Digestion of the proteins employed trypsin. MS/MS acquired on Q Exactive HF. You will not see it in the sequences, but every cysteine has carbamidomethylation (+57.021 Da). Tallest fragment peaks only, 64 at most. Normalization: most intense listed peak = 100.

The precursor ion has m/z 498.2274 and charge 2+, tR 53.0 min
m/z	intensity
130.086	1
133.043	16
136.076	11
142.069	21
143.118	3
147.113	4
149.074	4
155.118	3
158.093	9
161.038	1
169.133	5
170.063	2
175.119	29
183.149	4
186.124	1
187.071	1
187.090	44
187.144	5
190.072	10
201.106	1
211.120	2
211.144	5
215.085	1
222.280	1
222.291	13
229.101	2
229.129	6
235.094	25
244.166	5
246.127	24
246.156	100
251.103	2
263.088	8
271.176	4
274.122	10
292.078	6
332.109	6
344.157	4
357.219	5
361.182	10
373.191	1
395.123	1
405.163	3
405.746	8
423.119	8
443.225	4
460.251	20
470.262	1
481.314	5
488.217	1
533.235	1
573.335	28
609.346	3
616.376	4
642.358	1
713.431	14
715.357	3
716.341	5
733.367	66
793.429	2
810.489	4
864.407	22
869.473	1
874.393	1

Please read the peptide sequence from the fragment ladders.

The precursor ion (m/z 498.2274, charge 2+) has a neutral mass of 994.440 Da.

y ladder from the C-terminus, baseline water + proton = 19.018:
y1 175.119: +156.101 = R
y2 246.156: +71.037 = A
y3 361.182: +115.026 = D
y4 460.251: +99.069 = V
y5 573.335: +113.084 = L/I
y6 733.367: +160.032 = C(+57.02)
y7 864.407: +131.040 = M
Gap between the last y ion and the whole peptide (MH+): 131.04 = M

b series, reading in from the N-terminus, initial value a proton (1.007):
b2 263.088: +262.081 = a mass that would fit D + F, or D + M(+15.99), or M + M
b3 423.119: +160.031 = C(+57.02)

Match = MMCIVDAR, mass (calc.) = 994.440 Da. Caveat: nothing in these steps tells L from I.

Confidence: high
Annotation: y2 (246.16), y6 (733.37), y1 (175.12), y5 (573.34), a2 (235.09), internal CI-CO (246.13), y7 (864.41), y4 (460.25), immonium C(cam) (133.04), y3 (361.18), internal CI (274.12), y1-NH3 (158.09), b3 (423.12), b2 (263.09), y2-NH3 (229.13), internal MC (292.08), y6-NH3 (716.34), y3-NH3 (344.16), y4-NH3 (443.23), internal MCI (405.16), y6-H2O (715.36), internal CIV (373.19), internal CIVD (488.22), a3 (395.12), internal DA (187.07)